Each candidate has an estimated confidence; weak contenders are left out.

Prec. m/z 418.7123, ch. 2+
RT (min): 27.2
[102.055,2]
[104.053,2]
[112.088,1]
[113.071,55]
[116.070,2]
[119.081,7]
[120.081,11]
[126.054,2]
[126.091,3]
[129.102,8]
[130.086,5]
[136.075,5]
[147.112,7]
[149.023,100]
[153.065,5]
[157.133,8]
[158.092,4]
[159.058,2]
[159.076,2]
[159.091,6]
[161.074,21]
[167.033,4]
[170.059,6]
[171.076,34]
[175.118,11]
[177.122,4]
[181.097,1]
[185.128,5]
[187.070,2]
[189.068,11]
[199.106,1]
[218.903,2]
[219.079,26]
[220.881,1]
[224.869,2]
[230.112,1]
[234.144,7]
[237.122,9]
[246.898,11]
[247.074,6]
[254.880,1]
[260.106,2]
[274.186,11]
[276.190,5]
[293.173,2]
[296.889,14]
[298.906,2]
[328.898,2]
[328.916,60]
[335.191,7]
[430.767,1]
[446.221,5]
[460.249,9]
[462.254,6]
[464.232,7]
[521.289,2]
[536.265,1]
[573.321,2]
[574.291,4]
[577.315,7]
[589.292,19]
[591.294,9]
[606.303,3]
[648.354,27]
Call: GMAIETSK
ID confidence: 99%
Other possibilities: none
Formula: C34H61N9O13S | Calculated mass: 835.4110 Da | Precursor error: -1.1 ppm | Explained intensity: 19% | Bonds covered: 6 of 7 | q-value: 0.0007 | From protein: BMA-MBF-1 (bma-mbf-1, A0A0H5SBF1) | Position in protein: 42-49 | Precursor neutral mass: 835.410 Da
Labelled peaks:
102.06: E immonium
104.05: M immonium
129.10: y1-H2O
130.09: y1-NH3
147.11: y1
161.07: a2
189.07: b2
234.14: y2
260.11: b3
335.19: y3
446.22: y4-H2O
464.23: y4
577.32: y5
648.35: y6

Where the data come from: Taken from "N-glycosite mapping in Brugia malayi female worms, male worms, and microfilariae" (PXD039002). Sample from Brugia malayi. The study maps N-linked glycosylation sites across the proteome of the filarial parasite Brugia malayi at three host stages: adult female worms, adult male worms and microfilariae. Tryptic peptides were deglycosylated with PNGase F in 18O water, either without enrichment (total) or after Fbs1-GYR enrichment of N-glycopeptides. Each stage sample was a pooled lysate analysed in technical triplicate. Recorded for this sample: material: whole worms; time: adult female; treatment: PNGase F deglycosylation in 18O water; extract: total tryptic peptides (no enrichment). The digest was prepared with trypsin. For these measurements the instrument was Q Exactive and fragmentation was done by HCD.